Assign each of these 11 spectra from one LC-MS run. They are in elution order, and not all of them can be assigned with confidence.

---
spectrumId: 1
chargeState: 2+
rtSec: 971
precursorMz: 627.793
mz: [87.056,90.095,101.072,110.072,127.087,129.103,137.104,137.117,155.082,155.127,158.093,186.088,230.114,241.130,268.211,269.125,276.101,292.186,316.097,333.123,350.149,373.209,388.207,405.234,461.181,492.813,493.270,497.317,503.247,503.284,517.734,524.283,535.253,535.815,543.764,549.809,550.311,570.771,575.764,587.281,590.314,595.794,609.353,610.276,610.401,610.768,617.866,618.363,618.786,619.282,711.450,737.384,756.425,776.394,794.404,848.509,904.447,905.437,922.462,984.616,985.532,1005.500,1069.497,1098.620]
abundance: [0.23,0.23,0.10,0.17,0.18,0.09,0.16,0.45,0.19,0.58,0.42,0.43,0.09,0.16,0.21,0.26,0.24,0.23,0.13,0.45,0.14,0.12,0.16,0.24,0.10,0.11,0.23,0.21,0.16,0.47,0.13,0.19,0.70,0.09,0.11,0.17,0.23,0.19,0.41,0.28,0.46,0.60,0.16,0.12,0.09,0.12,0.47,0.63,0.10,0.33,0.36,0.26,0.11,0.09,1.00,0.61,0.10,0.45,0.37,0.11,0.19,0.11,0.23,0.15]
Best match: NAM[Oxidation]QGFSPNHK[Label:13C(6)15N(2)]
Estimated confidence: 99%
Could also be: n/a
Elemental formula: C46[13C]6H79N15[15N]2O17S; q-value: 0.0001; Neutral mass: 1253.571 Da; Order not shown by the fragments: P8-N9
Matched peaks: {"794.404": "y7+", "535.253": "y9++", "595.794": "precursor-CH4SO++", "155.127": "y1+", "503.284": "y4+", "590.314": "y5+", "333.123": "b3+", "905.437": "y8-NH3+", "137.117": "y1-H2O+", "186.088": "b2+", "158.093": "a2+", "922.462": "y8+", "619.282": "precursor-NH3++", "737.384": "y6+", "269.125": "b3-CH4SO+", "276.101": "internal M[Oxidation]Q", "292.186": "y2+", "87.056": "a1+", "1069.497": "y9+", "570.771": "y10++", "110.072": "imm. H", "316.097": "b3-NH3+", "1005.500": "y9-CH4SO+", "101.072": "imm. Q", "461.181": "b4+", "618.786": "precursor-H2O++", "904.447": "y8-H2O+", "776.394": "y7-H2O+"}

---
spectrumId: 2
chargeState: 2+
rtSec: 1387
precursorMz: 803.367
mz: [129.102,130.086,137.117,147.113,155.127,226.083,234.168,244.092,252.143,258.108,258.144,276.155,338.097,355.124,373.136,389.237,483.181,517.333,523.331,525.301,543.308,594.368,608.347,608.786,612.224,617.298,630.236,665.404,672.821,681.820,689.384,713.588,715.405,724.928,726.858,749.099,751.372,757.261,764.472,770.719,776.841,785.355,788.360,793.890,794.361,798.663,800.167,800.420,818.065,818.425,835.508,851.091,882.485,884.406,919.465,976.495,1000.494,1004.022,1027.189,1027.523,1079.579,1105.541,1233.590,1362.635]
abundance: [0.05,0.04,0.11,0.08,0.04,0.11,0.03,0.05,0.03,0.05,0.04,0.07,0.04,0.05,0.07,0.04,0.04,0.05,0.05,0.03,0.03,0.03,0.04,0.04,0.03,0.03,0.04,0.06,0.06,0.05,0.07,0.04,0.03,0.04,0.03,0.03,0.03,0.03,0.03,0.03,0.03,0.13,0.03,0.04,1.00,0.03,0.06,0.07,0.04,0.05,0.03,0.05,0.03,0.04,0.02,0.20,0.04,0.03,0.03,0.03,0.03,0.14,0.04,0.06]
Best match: [Acetyl]-SNEQEGTEGDKIEK
Estimated confidence: 80%
Could also be: n/a
Neutral mass: 1604.719 Da
Matched peaks: {"794.361": "precursor-H2O++", "976.495": "y9+", "1105.541": "y10+", "226.083": "b2-H2O+", "147.113": "y1+", "800.420": "y7-H2O+", "689.384": "y6+", "276.155": "y2+", "373.136": "b3+", "1362.635": "y12+", "672.821": "y12-H2O++", "818.425": "y7+", "129.102": "y1-H2O+", "244.092": "b2+", "258.108": "internal EQ", "681.820": "y12++", "355.124": "b3-H2O+", "517.333": "y4+", "630.236": "b5+", "389.237": "y3+", "608.786": "y11-NH3++", "1233.590": "y11+", "483.181": "b4-H2O+", "130.086": "y1-NH3+", "258.144": "y2-H2O+", "612.224": "b5-H2O+", "617.298": "y11++", "919.465": "y8+"}

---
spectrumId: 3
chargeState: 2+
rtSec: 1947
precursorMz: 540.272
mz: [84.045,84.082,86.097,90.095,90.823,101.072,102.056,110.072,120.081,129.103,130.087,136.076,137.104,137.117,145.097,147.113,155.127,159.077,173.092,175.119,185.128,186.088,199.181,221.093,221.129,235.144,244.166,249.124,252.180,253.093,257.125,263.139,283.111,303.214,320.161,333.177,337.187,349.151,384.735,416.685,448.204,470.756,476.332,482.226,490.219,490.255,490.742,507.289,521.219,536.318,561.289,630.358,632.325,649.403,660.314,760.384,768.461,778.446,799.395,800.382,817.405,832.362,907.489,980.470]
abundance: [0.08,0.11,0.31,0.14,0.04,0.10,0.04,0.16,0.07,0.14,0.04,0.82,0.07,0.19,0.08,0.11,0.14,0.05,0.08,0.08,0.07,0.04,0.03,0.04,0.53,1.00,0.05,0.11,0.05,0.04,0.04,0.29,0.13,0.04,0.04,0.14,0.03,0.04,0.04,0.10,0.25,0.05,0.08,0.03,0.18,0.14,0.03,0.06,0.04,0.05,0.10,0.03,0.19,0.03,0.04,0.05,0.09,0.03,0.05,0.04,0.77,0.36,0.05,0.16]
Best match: VYGQALN[Deamidated]GEK
Estimated confidence: 99%
Could also be: n/a
Elemental formula: C47H74N12O17; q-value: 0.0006; Organism: Drosophila melanogaster; Neutral mass: 1078.529 Da; Order not shown by the fragments: G8-E9
Matched peaks: {"235.144": "a2+", "136.076": "imm. Y", "817.405": "y8+", "86.097": "imm. L/I", "263.139": "b2+", "448.204": "y4+", "632.325": "y6+", "980.470": "y9+", "333.177": "y3+", "129.103": "y1-H2O+", "84.082": "imm. K-NH3", "147.113": "y1+", "561.289": "y5+", "101.072": "imm. Q", "84.045": "imm. E-H2O", "185.128": "internal AL", "760.384": "y7+", "799.395": "y8-H2O+", "102.056": "imm. E", "320.161": "b3+", "130.087": "y1-NH3+", "186.088": "internal GQ", "800.382": "y8-NH3+", "349.151": "internal YGQ", "257.125": "internal GQA", "221.093": "internal YG", "482.226": "y9-NH3++", "490.742": "y9++"}

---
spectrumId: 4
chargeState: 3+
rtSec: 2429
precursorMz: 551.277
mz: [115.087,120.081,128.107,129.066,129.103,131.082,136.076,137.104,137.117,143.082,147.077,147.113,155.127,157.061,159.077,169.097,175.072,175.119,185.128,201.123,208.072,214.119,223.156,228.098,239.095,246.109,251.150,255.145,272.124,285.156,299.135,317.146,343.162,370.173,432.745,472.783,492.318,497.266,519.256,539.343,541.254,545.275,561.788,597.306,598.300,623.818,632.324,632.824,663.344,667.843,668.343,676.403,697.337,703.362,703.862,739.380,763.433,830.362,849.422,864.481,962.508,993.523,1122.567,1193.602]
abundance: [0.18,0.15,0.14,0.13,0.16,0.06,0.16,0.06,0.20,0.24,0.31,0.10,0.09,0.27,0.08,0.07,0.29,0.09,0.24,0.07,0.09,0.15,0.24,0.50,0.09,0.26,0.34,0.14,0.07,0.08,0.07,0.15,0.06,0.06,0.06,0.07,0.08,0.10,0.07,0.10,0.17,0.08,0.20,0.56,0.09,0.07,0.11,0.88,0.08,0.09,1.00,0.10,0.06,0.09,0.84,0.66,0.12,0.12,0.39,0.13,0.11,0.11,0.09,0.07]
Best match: SSAAAAAEETSHAFK[Label:13C(6)15N(2)]R[Label:13C(6)15N(4)]
Estimated confidence: 99%
Could also be: n/a
Elemental formula: C56[13C]12H108N16[15N]6O25; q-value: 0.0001; Organism: Drosophila melanogaster; Neutral mass: 1650.809 Da; Order not shown by the fragments: A13-K15
Matched peaks: {"668.343": "y12++", "632.824": "y11++", "703.862": "y13++", "739.380": "y14++", "597.306": "y10++", "228.098": "b3-H2O+", "147.077": "a2+", "175.072": "b2+", "157.061": "b2-H2O+", "246.109": "b3+", "185.128": "y1+", "143.082": "internal AA", "561.788": "y9++", "115.087": "internal AA-CO", "317.146": "b4+", "214.119": "internal AAA", "120.081": "imm. F", "864.481": "y7+", "763.433": "y6+", "993.523": "y8+", "497.266": "y8++", "539.343": "y4+", "676.403": "y5+", "1122.567": "y9+", "285.156": "internal AAAA", "545.275": "precursor-H2O+++", "159.077": "internal SA", "623.818": "y11-H2O++", "272.124": "internal AAE", "299.135": "b4-H2O+", "1193.602": "y10+", "370.173": "b5-H2O+", "432.745": "y7++", "131.082": "internal SA-CO", "343.162": "internal AAAE"}

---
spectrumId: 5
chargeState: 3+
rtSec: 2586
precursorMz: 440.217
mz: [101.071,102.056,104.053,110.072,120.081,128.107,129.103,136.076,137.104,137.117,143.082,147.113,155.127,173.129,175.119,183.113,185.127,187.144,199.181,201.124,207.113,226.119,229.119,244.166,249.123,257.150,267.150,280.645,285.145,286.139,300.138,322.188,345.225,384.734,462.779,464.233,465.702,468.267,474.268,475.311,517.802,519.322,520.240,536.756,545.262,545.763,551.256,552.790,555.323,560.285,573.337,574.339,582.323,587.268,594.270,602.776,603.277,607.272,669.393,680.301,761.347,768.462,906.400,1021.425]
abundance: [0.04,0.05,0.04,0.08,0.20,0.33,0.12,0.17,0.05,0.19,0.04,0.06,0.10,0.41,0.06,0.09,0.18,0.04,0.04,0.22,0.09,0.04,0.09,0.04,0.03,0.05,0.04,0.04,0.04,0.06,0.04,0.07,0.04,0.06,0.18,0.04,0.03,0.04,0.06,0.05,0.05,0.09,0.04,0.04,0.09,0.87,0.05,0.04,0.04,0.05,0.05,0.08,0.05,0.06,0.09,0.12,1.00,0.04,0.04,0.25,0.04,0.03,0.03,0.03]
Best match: LDYR[Label:13C(6)15N(4)]GPSGYDR[Label:13C(6)15N(4)]
Estimated confidence: 99%
Could also be: n/a
Elemental formula: C44[13C]12H83N9[15N]8O19; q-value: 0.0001; Organism: Drosophila melanogaster; Neutral mass: 1317.629 Da; Order not shown by the fragments: G5-P6, G8-D10
Matched peaks: {"603.277": "y10++", "545.763": "y9++", "201.124": "a2+", "185.127": "y1+", "136.076": "imm. Y", "229.119": "b2+", "594.270": "y10-H2O++", "520.240": "y4+", "607.272": "y5+", "761.347": "y7+", "464.233": "y8++", "536.756": "y9-H2O++"}

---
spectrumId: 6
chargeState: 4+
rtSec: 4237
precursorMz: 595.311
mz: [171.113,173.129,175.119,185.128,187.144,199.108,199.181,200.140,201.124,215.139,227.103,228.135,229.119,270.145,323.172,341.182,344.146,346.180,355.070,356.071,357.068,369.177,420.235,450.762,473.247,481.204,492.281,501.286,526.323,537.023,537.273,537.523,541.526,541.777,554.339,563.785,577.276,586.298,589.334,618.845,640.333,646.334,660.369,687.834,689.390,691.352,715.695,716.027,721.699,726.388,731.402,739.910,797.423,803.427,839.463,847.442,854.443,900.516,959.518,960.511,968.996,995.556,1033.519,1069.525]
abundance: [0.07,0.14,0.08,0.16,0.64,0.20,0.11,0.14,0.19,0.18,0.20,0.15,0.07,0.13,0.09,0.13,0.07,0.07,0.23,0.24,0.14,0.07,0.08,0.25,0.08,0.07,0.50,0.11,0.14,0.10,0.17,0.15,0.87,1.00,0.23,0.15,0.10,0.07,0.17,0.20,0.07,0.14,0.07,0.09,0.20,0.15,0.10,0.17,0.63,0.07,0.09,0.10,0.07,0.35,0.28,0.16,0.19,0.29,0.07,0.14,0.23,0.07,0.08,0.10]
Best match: TIPETQNDELPRLPGDKNSPR via the M+1 peak
Estimated confidence: 90%
Could also be: n/a
Elemental formula: C100H165N31O36; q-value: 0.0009; Organism: Drosophila melanogaster; Neutral mass: 2377.215 Da (M+1 peak); Order not shown by the fragments: T1-I2, T5-Q6, E9-L10, P11-K17, N18-P20
Matched peaks: {"541.777": "y19++++ M+1", "541.526": "y19++++", "187.144": "a2+", "721.699": "y19+++", "968.996": "y17++", "618.845": "y11++", "854.443": "y15++", "215.139": "b2+", "646.334": "y17+++", "739.910": "y13++", "731.402": "y13-NH3++", "473.247": "y4+", "1033.519": "y18++", "175.119": "y1+", "797.423": "y14++"}

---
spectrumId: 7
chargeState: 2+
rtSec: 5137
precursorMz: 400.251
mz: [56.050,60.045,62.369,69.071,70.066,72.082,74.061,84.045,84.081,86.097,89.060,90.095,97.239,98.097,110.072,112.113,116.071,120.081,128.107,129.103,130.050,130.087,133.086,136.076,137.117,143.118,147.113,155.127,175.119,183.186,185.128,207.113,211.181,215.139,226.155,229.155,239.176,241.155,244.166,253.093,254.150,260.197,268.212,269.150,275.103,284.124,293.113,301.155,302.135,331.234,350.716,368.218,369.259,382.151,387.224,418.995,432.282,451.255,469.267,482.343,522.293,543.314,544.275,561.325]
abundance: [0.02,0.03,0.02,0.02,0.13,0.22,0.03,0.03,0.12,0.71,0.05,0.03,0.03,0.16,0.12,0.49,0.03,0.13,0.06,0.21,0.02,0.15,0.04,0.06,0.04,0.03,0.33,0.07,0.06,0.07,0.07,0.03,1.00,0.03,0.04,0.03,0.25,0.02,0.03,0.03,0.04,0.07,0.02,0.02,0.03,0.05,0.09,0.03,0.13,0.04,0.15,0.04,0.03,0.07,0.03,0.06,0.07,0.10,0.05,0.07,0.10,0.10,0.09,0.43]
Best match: [Delta:H(2)C(2)]-VIETAIK
Estimated confidence: 85%
Could also be: n/a
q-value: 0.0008; Organism: Drosophila melanogaster; Neutral mass: 798.487 Da; Order not shown by the fragments: V1-I2
Matched peaks: {"211.181": "a2+", "86.097": "imm. L/I", "561.325": "y5+", "147.113": "y1+", "239.176": "b2+", "72.082": "imm. V", "129.103": "y1-H2O+", "98.097": "a1+", "130.087": "y1-NH3+", "302.135": "internal ETA", "84.081": "imm. K-NH3", "543.314": "y5-H2O+", "522.293": "b5-H2O+", "451.255": "b4-H2O+", "432.282": "y4+", "260.197": "y2+", "185.128": "internal AI", "284.124": "internal ETA-H2O", "469.267": "b4+", "368.218": "b3+", "331.234": "y3+", "84.045": "imm. E-H2O", "74.061": "imm. T"}

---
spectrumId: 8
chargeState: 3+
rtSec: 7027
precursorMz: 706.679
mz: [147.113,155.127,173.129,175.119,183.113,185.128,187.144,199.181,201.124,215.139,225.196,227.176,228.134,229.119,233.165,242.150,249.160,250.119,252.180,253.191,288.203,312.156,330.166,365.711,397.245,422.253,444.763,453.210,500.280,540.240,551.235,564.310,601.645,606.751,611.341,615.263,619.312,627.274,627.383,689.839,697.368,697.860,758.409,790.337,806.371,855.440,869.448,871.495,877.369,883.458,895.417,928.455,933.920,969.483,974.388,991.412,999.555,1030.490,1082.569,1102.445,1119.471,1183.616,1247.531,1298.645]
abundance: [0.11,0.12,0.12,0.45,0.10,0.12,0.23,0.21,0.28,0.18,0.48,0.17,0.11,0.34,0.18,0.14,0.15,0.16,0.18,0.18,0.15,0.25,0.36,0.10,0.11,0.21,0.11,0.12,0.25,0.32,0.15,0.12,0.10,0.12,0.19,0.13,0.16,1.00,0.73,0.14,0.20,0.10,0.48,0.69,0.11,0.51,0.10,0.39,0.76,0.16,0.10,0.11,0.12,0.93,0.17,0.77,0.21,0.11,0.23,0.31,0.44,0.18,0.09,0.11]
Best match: [Delta:H(2)C(2)]-LLKDDFLQQNSYSSYDR
Estimated confidence: 65%
Could also be: n/a
Neutral mass: 2117.015 Da
Matched peaks: {"627.274": "y5+", "991.412": "y8+", "877.369": "y7+", "790.337": "y6+", "225.196": "a2+", "758.409": "b6+", "175.119": "y1+", "1119.471": "y9+", "871.495": "b7+", "540.240": "y4+", "1102.445": "y9-NH3+", "500.280": "b8++", "999.555": "b8+", "611.341": "b5+", "253.191": "b2+", "974.388": "y8-NH3+", "551.235": "y9-H2O++", "242.150": "internal LQ", "615.263": "y10-H2O++", "453.210": "y3+", "564.310": "b9++", "1247.531": "y10+"}

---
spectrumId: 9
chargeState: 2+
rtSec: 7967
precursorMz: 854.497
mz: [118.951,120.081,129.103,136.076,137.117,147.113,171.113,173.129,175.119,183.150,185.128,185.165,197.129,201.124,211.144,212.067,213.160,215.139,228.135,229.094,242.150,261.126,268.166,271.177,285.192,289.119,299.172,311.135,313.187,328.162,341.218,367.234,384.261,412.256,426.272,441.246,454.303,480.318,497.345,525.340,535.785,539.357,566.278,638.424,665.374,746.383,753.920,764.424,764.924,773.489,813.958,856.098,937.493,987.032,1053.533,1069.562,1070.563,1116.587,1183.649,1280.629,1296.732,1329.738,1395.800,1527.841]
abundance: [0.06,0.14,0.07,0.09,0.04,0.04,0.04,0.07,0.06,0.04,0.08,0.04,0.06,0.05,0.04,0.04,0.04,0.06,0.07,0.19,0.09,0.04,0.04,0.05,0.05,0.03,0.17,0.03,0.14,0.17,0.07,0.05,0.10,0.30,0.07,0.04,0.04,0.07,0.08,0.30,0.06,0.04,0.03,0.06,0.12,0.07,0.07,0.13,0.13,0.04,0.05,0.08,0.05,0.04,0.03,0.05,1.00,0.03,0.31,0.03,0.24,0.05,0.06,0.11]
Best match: IAGAVILPNLGGIYNGR[Label:13C(6)15N(4)]
Estimated confidence: 90%
Could also be: n/a
Elemental formula: C71[13C]6H128N18[15N]4O21; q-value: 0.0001; Organism: Drosophila melanogaster; Neutral mass: 1706.979 Da; Order not shown by the fragments: I1-A2, P8-L10, G11-R17
Matched peaks: {"1070.563": "y10+", "1183.649": "y11+", "525.340": "b6+", "412.256": "b5+", "1296.732": "y12+", "299.172": "internal AGAV", "313.187": "b4+", "384.261": "a5+", "242.150": "b3+", "136.076": "imm. Y", "497.345": "a6+", "185.128": "b2+", "228.135": "internal NL", "753.920": "y15-NH3++", "341.218": "internal GAVI", "746.383": "y7+", "638.424": "b7+", "1395.800": "y13+", "535.785": "y10++", "285.192": "a4+", "211.144": "internal LP", "185.165": "internal VI-CO", "183.150": "internal LP-CO", "171.113": "internal AV", "213.160": "internal VI", "1053.533": "y10-NH3+"}

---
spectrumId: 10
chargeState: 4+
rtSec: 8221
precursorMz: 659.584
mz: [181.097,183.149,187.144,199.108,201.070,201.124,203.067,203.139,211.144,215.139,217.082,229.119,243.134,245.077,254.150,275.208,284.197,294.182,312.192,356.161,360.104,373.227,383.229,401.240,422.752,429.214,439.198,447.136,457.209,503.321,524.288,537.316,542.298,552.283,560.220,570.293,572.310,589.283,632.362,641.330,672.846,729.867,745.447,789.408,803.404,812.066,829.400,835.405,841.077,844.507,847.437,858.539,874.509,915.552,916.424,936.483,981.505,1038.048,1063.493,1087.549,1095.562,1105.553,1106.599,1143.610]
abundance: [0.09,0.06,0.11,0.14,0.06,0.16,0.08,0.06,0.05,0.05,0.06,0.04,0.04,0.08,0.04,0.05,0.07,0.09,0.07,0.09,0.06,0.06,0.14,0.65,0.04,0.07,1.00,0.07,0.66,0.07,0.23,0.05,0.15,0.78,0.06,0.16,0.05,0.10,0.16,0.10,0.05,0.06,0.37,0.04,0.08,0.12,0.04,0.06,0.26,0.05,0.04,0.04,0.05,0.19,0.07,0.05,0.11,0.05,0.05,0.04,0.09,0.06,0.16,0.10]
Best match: ISDEDIDKIFNSNC[Nethylmaleimide]GIIEEVKK via the M+1 peak
Estimated confidence: 99%
Could also be: n/a
Elemental formula: C114H184N28O41S; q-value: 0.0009; Organism: Drosophila melanogaster; Neutral mass: 2634.307 Da (M+1 peak); Order not shown by the fragments: D3-E4, D7-K8, S12-N13, E19-V20
Matched peaks: {"745.447": "y6+", "841.077": "y21+++", "915.552": "y8+", "201.124": "b2+", "632.362": "y5+", "812.066": "y20+++", "981.505": "y16++", "1143.610": "y9+", "1095.562": "y18++", "803.404": "y13++", "447.136": "internal SDED", "284.197": "internal GII", "916.424": "b8+", "503.321": "y4+", "560.220": "b5+", "729.867": "y12++", "360.104": "internal DED", "373.227": "y6++", "275.208": "y2+", "1038.048": "y17++", "672.846": "y11++", "572.310": "y9++", "858.539": "y7+"}

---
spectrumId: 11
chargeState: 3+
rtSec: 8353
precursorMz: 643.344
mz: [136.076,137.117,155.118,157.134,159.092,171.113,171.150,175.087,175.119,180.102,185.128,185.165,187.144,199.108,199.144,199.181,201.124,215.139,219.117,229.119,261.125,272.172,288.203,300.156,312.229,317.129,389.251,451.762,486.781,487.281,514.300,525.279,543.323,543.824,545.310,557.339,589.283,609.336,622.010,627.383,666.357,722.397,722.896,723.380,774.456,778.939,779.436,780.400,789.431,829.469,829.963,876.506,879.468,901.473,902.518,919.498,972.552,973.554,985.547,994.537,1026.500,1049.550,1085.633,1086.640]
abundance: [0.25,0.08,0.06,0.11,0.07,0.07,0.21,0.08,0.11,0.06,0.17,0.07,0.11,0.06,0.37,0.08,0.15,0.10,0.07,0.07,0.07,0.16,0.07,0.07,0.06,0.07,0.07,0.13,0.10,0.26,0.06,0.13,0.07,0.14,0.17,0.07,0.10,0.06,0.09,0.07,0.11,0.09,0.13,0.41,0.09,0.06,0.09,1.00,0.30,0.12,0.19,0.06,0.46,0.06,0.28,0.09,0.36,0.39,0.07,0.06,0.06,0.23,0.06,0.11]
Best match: [Delta:H(2)C(2)]-KYNLPFLM[Oxidation]VGGGGYTIR
Estimated confidence: 80%
Could also be: n/a
Neutral mass: 1927.010 Da
Matched peaks: {"780.400": "y8+", "879.468": "y9+", "723.380": "y7+", "789.431": "b6+", "902.518": "b7+", "136.076": "imm. Y", "1049.550": "b8+", "545.310": "b4+", "525.279": "b8++", "451.762": "b7++", "187.144": "internal TI-CO", "666.357": "y6+", "175.119": "y1+", "215.139": "internal TI", "622.010": "precursor-CH4SO+++", "261.125": "internal LM[Oxidation]", "985.547": "b8-CH4SO+", "389.251": "y3+", "288.203": "y2+", "609.336": "y5+", "1026.500": "y10+", "155.118": "b1+"}

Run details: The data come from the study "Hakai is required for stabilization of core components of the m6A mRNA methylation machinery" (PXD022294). Organism of origin: Drosophila melanogaster. Sample conditions: strain: S2R+; material: cells; silac mix: Hakai knockdown (heavy) vs lacZ control knockdown (light), forward. Digestion of the proteins employed trypsin. Setup: Q Exactive Plus, HCD.